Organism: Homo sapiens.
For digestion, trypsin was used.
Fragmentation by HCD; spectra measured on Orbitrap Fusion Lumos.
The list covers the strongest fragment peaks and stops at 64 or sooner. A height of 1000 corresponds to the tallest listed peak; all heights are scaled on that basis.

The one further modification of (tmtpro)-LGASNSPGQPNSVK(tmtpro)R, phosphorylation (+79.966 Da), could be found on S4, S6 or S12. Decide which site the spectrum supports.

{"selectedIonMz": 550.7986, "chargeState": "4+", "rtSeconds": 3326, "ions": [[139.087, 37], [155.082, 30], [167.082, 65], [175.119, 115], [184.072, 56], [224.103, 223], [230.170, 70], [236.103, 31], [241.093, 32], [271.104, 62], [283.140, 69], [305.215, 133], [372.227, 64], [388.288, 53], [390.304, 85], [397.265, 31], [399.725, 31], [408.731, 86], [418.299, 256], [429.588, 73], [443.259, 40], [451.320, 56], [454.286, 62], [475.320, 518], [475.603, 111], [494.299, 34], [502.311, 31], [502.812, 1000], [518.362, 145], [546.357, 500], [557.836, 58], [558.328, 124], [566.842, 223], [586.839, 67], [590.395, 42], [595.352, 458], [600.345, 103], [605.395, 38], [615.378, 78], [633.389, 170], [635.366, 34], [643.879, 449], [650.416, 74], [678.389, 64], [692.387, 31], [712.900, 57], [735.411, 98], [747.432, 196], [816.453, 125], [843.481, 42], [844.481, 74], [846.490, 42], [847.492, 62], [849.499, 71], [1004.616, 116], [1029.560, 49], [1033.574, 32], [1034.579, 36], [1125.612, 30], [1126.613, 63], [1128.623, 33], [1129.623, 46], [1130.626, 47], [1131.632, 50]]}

The site of modification is S6; the peptide is (tmtpro)-LGASNS(ph)PGQPNSVK(tmtpro)R. The fragment evidence, b4 at 633.389 and b5 at 747.432, agrees with S6 but not with S4. The assignment to S6 agrees with y6²⁺ at 502.812, y8²⁺ at 595.352 and y9²⁺ at 643.879, while the assignment to S12 does not.

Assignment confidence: 0.99
Annotated peaks: 502.812 (y6²⁺), 475.320 (b2), 546.357 (b3), 595.352 (y8²⁺), 643.879 (y9²⁺), 418.299 (b1), 566.842 (y7²⁺), 747.432 (b5), 633.389 (b4), 518.362 (a3), 305.215 (intact tag), 816.453 (b6-H3PO4), 558.328 (y7-NH3²⁺), 1004.616 (y6), 175.119 (y1), 735.411 (y11-H3PO4²⁺), 390.304 (a1), 615.378 (b4-H2O), 429.588 (y9³⁺), 283.140 (int PGQ), 586.839 (y8-NH3²⁺), 678.389 (y10-H3PO4²⁺), 454.286 (y5²⁺), 557.836 (y7-H2O²⁺), 590.395 (y2-NH3), 605.395 (a4), 494.299 (y6-NH3²⁺), 635.366 (y9-NH3²⁺), 397.265 (y4²⁺), 155.082 (int PG)